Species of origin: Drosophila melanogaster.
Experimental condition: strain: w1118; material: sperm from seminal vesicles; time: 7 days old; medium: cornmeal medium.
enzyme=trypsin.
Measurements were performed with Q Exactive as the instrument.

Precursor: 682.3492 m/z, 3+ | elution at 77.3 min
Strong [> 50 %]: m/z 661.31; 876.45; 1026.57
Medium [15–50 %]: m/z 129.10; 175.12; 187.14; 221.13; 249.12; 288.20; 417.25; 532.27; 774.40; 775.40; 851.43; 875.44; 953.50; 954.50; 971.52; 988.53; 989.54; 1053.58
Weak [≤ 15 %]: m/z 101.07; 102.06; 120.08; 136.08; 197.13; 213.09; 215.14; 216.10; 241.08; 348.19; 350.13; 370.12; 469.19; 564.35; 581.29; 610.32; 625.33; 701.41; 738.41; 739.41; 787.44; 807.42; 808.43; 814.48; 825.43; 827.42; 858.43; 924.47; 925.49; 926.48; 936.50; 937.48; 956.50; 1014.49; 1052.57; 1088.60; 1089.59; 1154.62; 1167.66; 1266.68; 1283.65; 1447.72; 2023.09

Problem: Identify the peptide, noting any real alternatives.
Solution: QEEVLYEGAPDLHYLLR (high)

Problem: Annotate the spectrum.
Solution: 101.07 -> a1, 102.06 -> imm E, 136.08 -> imm Y, 175.12 -> y1, 241.08 -> b2-NH3, 288.20 -> y2, 370.12 -> b3-NH3, 469.19 -> b4-NH3, 564.35 -> y4, 581.29 -> b5-H2O, 701.41 -> y5, 814.48 -> y6, 1026.57 -> y8, 1154.62 -> y10, 1283.65 -> y11

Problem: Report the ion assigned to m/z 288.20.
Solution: The peak at m/z 288.20 comes from y2, that is, the last 2 residues (LR), charge 1+.

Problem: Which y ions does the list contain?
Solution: y1, y2, y4, y5, y6, y8, y10 and y11.

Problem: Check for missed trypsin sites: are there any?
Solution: There are none.

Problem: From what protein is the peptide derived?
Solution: Dynein heavy chain at 16F (Dhc16F, Q9VWZ3), residues 517 to 533.